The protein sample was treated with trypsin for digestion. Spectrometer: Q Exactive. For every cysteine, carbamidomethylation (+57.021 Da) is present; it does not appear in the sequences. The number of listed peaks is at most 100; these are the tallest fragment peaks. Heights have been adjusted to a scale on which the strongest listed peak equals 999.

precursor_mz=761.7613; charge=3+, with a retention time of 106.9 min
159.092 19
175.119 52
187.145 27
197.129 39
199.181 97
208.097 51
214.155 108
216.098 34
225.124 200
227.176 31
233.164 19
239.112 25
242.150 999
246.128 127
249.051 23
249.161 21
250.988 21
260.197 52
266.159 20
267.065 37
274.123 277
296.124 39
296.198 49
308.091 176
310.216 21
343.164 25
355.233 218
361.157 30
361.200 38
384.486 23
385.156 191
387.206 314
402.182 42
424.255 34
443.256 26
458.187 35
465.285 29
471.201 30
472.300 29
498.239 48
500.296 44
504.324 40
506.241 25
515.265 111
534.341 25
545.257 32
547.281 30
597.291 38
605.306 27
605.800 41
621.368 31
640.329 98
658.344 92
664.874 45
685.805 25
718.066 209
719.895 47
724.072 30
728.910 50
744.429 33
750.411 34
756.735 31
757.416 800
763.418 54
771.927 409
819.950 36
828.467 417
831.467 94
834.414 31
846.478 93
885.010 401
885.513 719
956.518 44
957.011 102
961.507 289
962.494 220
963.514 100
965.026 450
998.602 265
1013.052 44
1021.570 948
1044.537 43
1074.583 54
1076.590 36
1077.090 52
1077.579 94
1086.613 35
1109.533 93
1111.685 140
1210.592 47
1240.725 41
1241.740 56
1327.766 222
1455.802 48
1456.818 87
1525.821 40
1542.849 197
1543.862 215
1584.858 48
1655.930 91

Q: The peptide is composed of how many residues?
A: The peptide is 18 residues long.

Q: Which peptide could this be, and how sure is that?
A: IQLCLLSQSEIIKPLWWR
Estimated confidence: 99%

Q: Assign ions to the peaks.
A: 175.119 = y(1), 361.200 = y(2), 547.281 = y(3), 757.416 = y(5), 885.513 = y(6), 443.256 = y(6)²⁺, 998.602 = y(7), 1111.685 = y(8), 1240.725 = y(9), 1327.766 = y(10), 1455.802 = y(11), 1542.849 = y(12), 771.927 = y(12)²⁺, 1655.930 = y(13), 885.010 = y(14)²⁺, 965.026 = y(15)²⁺, 1021.570 = y(16)²⁺, 724.072 = y(17)³⁺, 242.150 = b(2), 355.233 = b(3), 515.265 = b(4), 828.467 = b(7), 956.518 = b(8), 719.895 = y(11)-NH3²⁺, 1525.821 = y(12)-NH3, 763.418 = y(12)-NH3²⁺, 819.950 = y(13)-NH3²⁺, 1013.052 = y(16)-NH3²⁺, 1076.590 = y(17)-H2O²⁺, 1077.090 = y(17)-NH3²⁺, 225.124 = b(2)-NH3, 498.239 = b(4)-NH3, 214.155 = a(2), 199.181 = LL-CO internal, 216.098 = SQ internal, 227.176 = LL internal, 246.128 = LC-CO internal, 274.123 = LC internal, 387.206 = LCL internal, 402.182 = QLC internal, 159.092 = imm(W), 1241.740 = y(9) isotope, 1543.862 = y(12) isotope